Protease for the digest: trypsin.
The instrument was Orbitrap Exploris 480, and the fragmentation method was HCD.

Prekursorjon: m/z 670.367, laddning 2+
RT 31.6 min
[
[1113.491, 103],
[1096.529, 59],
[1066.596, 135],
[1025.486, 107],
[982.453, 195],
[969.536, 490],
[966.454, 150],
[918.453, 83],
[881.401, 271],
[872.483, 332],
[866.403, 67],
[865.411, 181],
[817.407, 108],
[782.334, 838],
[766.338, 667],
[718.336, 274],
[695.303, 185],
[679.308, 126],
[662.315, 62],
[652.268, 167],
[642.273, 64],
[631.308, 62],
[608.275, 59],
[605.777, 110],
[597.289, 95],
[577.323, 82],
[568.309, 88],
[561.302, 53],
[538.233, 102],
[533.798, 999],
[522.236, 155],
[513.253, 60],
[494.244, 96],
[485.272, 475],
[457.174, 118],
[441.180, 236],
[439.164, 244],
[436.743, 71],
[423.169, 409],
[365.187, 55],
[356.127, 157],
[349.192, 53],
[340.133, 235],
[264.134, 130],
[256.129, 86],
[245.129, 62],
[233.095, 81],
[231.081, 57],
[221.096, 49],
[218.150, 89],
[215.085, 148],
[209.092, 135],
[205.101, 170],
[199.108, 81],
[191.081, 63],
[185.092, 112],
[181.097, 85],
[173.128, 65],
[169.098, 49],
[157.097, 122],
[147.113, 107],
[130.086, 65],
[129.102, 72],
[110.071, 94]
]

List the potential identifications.
VSSPPPTITQQGK (prob. 99%)

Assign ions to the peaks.
* 147.11 = y1
* 561.30 = y5
* 872.48 = y8
* 436.74 = y8 2+
* 969.54 = y9
* 485.27 = y9 2+
* 1066.60 = y10
* 533.80 = y10 2+
* 129.10 = y1-H2O
* 130.09 = y1-NH3
* 568.31 = y11-H2O 2+
* 169.10 = b2-H2O
* 256.13 = b3-H2O
Apparently also in the isolation window: EPM[+15.9949]TVSSDQMAK/2 at m/z 670.30, with y2 218.15, y3 349.19, y6 679.31, y7 766.34, y8 865.41, y9 966.45, y10 1113.49